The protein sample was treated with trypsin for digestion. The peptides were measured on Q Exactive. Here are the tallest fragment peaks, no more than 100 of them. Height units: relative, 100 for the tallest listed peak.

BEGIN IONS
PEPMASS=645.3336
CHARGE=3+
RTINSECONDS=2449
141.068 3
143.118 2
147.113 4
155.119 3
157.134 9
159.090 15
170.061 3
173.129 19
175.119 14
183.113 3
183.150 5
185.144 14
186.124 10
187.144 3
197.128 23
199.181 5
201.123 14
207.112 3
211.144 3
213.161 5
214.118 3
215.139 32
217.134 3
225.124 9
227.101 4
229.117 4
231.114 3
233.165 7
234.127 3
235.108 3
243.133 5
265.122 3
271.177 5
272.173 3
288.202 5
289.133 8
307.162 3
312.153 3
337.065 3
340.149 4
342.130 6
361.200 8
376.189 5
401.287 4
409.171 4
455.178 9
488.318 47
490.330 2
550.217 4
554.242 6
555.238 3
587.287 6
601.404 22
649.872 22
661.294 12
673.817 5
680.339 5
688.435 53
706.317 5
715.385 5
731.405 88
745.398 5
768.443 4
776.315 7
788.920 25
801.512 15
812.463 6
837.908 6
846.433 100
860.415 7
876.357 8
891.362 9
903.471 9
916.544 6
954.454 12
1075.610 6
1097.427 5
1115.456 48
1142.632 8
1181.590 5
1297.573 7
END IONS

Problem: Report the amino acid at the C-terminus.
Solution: R, arginine.

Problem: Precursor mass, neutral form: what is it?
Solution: 1932.979 Da, found by subtracting 1.00728 from the m/z and multiplying the difference by 3.

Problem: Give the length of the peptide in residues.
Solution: It contains 16 residues.

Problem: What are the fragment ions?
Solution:
175.12: y1+ +R
288.20: y2+ +L
401.29: y3+ +L
488.32: y4+ +S
601.40: y5+ +L
688.44: y6+ +S
801.51: y7+ +I
916.54: y8+ +D
1142.63: y10+ +PE
649.87: y11++ +R
731.41: y12++ +Y
788.92: y13++ +D
846.43: y14++ +D
243.13: b2+ +EL
271.18: y2-NH3+
225.12: b2-H2O+
340.15: b3-H2O+
455.18: b4-H2O+
1115.46: b9-H2O+
215.14: a2+
173.13: int(IS-CO)
183.11: int(IS-H2O)
201.12: int(IS)
227.10: int(PE)
229.12: int(LD)
342.13: int(PED)

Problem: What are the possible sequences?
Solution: ELDDYRPEDISLSLLR (99%)